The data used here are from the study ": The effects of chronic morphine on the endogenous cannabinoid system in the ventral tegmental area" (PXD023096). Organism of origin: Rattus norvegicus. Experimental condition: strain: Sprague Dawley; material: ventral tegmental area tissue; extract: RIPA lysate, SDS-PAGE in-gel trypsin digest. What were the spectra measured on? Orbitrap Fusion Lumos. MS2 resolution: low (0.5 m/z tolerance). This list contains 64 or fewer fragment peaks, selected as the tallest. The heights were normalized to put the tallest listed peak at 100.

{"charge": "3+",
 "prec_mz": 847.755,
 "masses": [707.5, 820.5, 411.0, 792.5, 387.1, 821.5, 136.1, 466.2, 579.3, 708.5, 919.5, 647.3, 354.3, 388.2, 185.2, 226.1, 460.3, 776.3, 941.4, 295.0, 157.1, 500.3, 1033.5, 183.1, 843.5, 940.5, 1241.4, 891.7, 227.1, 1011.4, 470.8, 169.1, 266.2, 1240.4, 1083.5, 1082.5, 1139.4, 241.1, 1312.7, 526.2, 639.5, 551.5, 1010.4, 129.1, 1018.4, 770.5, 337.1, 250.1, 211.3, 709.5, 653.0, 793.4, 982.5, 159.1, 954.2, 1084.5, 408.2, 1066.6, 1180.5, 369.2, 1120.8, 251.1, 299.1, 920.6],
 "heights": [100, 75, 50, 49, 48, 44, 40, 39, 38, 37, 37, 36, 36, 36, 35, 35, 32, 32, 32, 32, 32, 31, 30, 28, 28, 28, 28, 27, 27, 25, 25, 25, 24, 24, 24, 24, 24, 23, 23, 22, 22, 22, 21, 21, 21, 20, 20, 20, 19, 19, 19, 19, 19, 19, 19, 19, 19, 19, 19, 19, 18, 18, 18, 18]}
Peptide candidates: {"RPLVLQLVNST[+79.9663]TEYAEFLHCK": "45%", "RPLVLQLVNSTT[+79.9663]EYAEFLHCK": "25%", "RPLVLQLVNS[+79.9663]TTEYAEFLHCK": "25%"}
Source protein: Dynamin-1 (Dnm1, P21575)
Neutral mass: 2540.243 Da
Marked peaks (top candidate):
b6: 707.5
b7: 820.5
b7^2: 411.0
a7: 792.5
y3: 387.1
b7 13C: 821.5
imm Y: 136.1
b4: 466.2
b5: 579.3
b6 13C: 708.5
b8: 919.5
y5: 647.3
b6^2: 354.3
a2: 226.1
b8^2: 460.3
y6: 776.3
y4: 500.3
b9: 1033.5
y10: 1240.4
y9: 1139.4
y8: 1010.4
a1 or y1-H2O: 129.1
y2: 250.1
b12-H3PO4^2: 653.0
y3-H2O: 369.2
b10: 1120.8
b8 13C: 920.6